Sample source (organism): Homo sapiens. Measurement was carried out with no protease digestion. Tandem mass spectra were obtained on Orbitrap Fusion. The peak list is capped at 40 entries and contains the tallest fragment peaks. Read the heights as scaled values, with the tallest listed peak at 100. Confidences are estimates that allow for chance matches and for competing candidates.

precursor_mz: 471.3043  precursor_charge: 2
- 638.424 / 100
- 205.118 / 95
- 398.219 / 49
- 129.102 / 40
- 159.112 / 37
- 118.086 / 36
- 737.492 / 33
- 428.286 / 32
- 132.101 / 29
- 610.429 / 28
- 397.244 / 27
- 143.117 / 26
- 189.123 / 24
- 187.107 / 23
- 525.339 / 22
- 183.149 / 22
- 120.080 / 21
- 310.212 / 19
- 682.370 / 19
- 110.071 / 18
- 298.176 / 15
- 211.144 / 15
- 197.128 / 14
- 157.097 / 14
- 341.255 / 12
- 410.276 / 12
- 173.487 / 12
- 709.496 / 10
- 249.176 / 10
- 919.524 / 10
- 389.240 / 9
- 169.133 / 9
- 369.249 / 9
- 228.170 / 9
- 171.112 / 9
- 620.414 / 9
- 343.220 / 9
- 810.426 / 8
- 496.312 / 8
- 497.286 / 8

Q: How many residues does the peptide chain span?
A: Residues: 9.

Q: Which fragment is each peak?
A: y1 118.086; y2 205.118; b3 341.255; b4 428.286; b5 525.339; b6 638.424; b7 737.492; b7^2 369.249; y2-H2O 187.107; y5-H2O 496.312; b4-H2O 410.276; b6-H2O 620.414; a6 610.429; a7 709.496; PI-CO internal 183.149; PI internal 211.144; SPI internal 298.176; PIV internal 310.212; IVSP internal 397.244

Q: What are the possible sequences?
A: KIVSPIVSV
Estimated confidence: firm

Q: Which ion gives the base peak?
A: What appears at m/z 638.424 is b6, namely the first 6 residues (KIVSPI), charge 1+.

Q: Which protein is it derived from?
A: Glycoprotein Xg (XG, P55808), residues 142 to 150.